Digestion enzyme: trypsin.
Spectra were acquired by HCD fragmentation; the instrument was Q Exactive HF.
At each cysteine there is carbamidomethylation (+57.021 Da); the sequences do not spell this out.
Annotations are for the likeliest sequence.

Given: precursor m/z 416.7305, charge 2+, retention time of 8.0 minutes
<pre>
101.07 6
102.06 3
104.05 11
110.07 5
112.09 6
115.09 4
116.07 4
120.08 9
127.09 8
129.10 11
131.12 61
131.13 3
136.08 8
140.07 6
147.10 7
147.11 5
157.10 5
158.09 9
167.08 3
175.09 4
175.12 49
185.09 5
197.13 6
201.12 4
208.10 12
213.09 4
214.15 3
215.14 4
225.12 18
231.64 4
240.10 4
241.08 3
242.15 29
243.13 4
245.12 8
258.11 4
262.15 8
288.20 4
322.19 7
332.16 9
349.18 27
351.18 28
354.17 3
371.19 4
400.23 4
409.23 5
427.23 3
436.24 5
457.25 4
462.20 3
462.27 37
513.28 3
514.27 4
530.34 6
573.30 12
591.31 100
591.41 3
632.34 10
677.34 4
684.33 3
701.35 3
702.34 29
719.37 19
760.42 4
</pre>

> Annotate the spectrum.
175.12  y1
262.15  y2
349.18  y3
462.27  y4
231.64  y4++
591.31  y5
719.37  y6
242.15  b2
371.19  b3
158.09  y1-NH3
245.12  y2-NH3
332.16  y3-NH3
573.30  y5-H2O
701.35  y6-H2O
702.34  y6-NH3
351.18  y6-H2O++
225.12  b2-NH3
354.17  b3-NH3
214.15  a2
201.12  int. LS
215.14  int. EL-CO
240.10  int. QE-H2O
243.13  int. EL
258.11  int. QE
101.07  imm(Q)
102.06  imm(E)
112.09  imm(R-NH3)

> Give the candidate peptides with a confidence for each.
LQELSSR (prob. 0.99)

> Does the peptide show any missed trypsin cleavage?
Missed cleavages: none.

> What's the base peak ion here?
For m/z 591.31, the assignment is y5: the last 5 residues (ELSSR), charge 1+.

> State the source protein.
Uncharacterized protein (CHLRE_14g624900v5, A8IUF4), residues 356 to 362.